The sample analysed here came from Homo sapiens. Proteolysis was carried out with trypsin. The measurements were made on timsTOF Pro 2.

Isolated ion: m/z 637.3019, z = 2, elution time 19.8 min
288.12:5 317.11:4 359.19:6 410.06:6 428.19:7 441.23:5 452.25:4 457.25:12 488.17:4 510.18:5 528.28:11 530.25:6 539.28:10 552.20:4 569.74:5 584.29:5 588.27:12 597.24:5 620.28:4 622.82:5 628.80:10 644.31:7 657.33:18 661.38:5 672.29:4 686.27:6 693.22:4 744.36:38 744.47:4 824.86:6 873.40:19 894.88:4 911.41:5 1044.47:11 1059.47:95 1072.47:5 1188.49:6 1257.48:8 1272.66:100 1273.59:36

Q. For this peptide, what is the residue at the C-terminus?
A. It is arginine (R).

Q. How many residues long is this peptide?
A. The peptide is 12 residues long.

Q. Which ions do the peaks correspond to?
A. 457.25 is y4; 528.28 is y5; 657.33 is y6; 744.36 is y7; 873.40 is y8; 1059.47 is y10; 530.25 is b5; 428.19 is y8-18(2+); 628.80 is parent-17(2+); 1273.59 is parent

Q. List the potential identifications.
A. {"TLGEESEAPGQR": 0.99}

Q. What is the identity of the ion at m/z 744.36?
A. The ion y7 gives the peak at m/z 744.36; it corresponds to the last 7 residues (SEAPGQR), charge 1+.